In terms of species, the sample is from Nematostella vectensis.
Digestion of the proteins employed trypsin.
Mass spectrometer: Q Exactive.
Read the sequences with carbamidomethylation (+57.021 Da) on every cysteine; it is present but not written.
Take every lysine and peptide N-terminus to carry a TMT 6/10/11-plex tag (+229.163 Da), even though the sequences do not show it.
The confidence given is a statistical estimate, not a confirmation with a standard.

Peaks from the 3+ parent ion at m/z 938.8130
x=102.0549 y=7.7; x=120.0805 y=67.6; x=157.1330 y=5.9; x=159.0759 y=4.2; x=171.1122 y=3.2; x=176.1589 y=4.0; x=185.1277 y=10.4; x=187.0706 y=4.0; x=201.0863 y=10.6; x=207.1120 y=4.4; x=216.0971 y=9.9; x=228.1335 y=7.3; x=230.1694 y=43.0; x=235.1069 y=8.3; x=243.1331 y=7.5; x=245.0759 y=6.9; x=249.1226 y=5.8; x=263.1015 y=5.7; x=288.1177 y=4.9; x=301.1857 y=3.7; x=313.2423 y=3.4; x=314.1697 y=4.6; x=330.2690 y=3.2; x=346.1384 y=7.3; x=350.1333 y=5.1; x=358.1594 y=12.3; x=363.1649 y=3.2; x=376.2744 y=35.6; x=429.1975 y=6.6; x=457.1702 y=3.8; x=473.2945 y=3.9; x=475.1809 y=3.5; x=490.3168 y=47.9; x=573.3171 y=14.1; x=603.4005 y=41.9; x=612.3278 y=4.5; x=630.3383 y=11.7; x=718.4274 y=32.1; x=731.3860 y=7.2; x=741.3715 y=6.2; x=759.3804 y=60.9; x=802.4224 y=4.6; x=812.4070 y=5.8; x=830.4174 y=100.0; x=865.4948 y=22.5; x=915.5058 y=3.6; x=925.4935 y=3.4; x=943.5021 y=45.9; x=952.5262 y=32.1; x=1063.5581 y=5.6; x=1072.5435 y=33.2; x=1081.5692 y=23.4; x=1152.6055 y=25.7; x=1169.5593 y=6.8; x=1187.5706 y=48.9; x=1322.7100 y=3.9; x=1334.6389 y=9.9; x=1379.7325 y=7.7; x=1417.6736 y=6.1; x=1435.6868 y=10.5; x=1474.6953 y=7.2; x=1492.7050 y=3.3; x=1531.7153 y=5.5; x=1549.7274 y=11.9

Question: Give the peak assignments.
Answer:
mz,ion
376.2744,y1+
490.3168,y2+
603.4005,y3+
718.4274,y4+
865.4948,y5+
952.5262,y6+
1081.5692,y7+
1152.6055,y8+
1322.7100,y10+
1379.7325,y11+
573.3171,b4+
630.3383,b5+
759.3804,b6+
830.4174,b7+
943.5021,b8+
1072.5435,b9+
1187.5706,b10+
1334.6389,b11+
1435.6868,b12+
1492.7050,b13+
1549.7274,b14+
473.2945,y2-NH3+
1063.5581,y7-H2O+
612.3278,b5-H2O+
741.3715,b6-H2O+
812.4070,b7-H2O+
925.4935,b8-H2O+
1169.5593,b10-H2O+
1417.6736,b12-H2O+
1474.6953,b13-H2O+
1531.7153,b14-H2O+
731.3860,a6+
802.4224,a7+
915.5058,a8+
157.1330,int(AL-CO)
159.0759,int(TG)
171.1122,int(GL)
185.1277,int(AL)
187.0706,int(GE)
201.0863,int(EA)
207.1120,int(SF-CO)
216.0971,int(TGG)
228.1335,int(LN)
235.1069,int(SF)
243.1331,int(LE)
245.0759,int(ED)
249.1226,int(FT)
263.1015,int(DF)
288.1177,int(TGE)
314.1697,int(EAL)
350.1333,int(SFD)
358.1594,int(LED)
363.1649,int(FTGG)
429.1975,int(ALED)
102.0549,immonium E
120.0805,immonium F
230.1694,tag ion

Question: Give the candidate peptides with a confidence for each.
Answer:
* GGQTGEALEDFTGGLAESFDLNK (almost certain)

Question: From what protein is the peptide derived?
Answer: Uncharacterized protein (NEMVEDRAFT_v1g243450, A7S7W7), residues 169 to 191.